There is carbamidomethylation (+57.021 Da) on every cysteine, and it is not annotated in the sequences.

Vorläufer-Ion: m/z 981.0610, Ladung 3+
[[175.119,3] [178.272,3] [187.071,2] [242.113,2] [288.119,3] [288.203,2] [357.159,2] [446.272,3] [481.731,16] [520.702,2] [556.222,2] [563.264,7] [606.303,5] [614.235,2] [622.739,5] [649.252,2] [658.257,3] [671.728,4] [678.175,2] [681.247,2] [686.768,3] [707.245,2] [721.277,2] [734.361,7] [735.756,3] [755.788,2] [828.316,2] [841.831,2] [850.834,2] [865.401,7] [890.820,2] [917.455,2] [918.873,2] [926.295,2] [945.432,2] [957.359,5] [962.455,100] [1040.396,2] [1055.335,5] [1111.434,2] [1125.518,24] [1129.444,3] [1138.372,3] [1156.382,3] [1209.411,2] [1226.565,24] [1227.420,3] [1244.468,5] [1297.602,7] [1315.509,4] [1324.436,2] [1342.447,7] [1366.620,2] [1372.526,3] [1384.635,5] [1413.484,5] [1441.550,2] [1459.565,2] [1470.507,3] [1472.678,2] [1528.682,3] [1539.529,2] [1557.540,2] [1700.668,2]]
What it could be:
* S(+79.97)DEEHTFETADAGSSATYPMQCSALR (0.75)
* SDEEHT(+79.97)FETADAGSSATYPMQCSALR (0.20)
Precursor neutral mass: 2940.161 Da
Peak identities (top candidate):
[[175.119,3] [y1] [178.272,3] [?] [187.071,2] [int(AD)] [242.113,2] [?] [288.119,3] [int(TAD)] [288.203,2] [y2] [357.159,2] [int(PMQ)] [446.272,3] [y4] [481.731,16] [y8(2+)] [520.702,2] [?] [556.222,2] [?] [563.264,7] [y9(2+)] [606.303,5] [y5] [614.235,2] [?] [622.739,5] [b11-H3PO4(2+)] [649.252,2] [?] [658.257,3] [b12-H3PO4(2+)] [671.728,4] [b11(2+)] [678.175,2] [b5] [681.247,2] [b6-H3PO4] [686.768,3] [b13-H3PO4(2+)] [707.245,2] [b12(2+)] [721.277,2] [?] [734.361,7] [y6] [735.756,3] [b13(2+)] [755.788,2] [?] [828.316,2] [b7-H3PO4] [841.831,2] [?] [850.834,2] [?] [865.401,7] [y7] [890.820,2] [?] [917.455,2] [?] [918.873,2] [?] [926.295,2] [b7] [945.432,2] [y8-NH3] [957.359,5] [b8-H3PO4] [962.455,100] [y8] [1040.396,2] [?] [1055.335,5] [b8] [1111.434,2] [?] [1125.518,24] [y9] [1129.444,3] [b10-H3PO4] [1138.372,3] [b9-H2O] [1156.382,3] [b9] [1209.411,2] [b10-H2O] [1226.565,24] [y10] [1227.420,3] [b10] [1244.468,5] [b11-H3PO4] [1297.602,7] [y11] [1315.509,4] [b12-H3PO4] [1324.436,2] [b11-H2O] [1342.447,7] [b11] [1366.620,2] [y12-H2O] [1372.526,3] [b13-H3PO4] [1384.635,5] [y12] [1413.484,5] [b12] [1441.550,2] [?] [1459.565,2] [b14-H3PO4] [1470.507,3] [b13] [1472.678,2] [?] [1528.682,3] [y14] [1539.529,2] [b14-H2O] [1557.540,2] [b14] [1700.668,2] [?]]

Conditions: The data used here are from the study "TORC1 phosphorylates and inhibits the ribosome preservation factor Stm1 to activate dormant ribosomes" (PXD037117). The study's record names Saccharomyces cerevisiae and Homo sapiens. Sample conditions: extract: phosphopeptides (Fe(III)-IMAC enrichment). Instrument: Orbitrap Fusion Lumos.